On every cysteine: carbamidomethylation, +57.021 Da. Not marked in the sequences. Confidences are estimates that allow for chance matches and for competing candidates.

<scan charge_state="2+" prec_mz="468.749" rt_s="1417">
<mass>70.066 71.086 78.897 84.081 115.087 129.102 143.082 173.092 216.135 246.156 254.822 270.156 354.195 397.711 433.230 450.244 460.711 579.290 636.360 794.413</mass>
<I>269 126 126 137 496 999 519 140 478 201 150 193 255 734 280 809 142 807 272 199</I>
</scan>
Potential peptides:
1) AASKEFGAR (0.99)
Calculated monoisotopic mass: 935.4825 Da
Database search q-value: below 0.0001
Source protein: Probable short-chain dehydrogenase (PA2918, Q9HZS9)
Residues: 172-180
Protein's organism: Pseudomonas aeruginosa
Precursor neutral mass: 935.483 Da
What each peak is: 450.244: y4; 579.290: y5; 397.711: y7 2+; 143.082: b2; 115.087: a2; 216.135: internal SK; 433.230: y8 2+; 354.195: y6 2+; 246.156: y2; 794.413: y7; 84.081: imm. K-NH3

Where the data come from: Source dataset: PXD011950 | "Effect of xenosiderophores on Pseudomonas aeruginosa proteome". The sample originates from Pseudomonas aeruginosa PAO1. Sample details: strain: PAO1; material: cell lysate; medium: iron-starvation medium. Digestion of the proteins employed trypsin. Spectra were acquired on Q Exactive.